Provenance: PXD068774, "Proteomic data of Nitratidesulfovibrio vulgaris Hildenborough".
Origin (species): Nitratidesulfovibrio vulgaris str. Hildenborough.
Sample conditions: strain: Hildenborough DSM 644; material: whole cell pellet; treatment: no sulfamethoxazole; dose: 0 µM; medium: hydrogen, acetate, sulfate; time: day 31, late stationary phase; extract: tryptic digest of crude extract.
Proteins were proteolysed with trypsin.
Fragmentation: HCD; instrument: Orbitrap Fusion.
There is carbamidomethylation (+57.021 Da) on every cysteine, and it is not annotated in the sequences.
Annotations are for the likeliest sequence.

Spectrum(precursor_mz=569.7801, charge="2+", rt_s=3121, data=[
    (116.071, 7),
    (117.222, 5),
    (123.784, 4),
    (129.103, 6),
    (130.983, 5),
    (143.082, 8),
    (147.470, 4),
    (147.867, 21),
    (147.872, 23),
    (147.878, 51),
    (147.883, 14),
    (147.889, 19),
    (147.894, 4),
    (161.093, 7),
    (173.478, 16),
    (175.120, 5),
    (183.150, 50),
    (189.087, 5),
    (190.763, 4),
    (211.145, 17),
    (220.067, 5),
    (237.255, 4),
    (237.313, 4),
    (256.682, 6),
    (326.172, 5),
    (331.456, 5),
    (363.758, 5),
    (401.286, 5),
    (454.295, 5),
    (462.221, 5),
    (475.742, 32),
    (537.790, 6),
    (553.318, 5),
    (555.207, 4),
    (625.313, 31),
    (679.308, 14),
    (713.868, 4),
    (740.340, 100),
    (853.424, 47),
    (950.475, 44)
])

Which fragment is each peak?
161.093: a2 | 175.120: y1 | 183.150: int PI-28 | 189.087: b2 | 211.145: int PI | 326.172: int PID | 475.742: y7^2 | 625.313: y4 | 740.340: y5 | 853.424: y6 | 950.475: y7

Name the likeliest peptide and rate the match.
STPIDTYWR, 99%

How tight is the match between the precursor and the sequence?
Expected m/z 569.7800; deviation +0.2 ppm.

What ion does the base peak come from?
That's y5 at m/z 740.340, in other words the last 5 residues (DTYWR), charge 1+.

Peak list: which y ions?
y1, y4, y5, y6 and y7.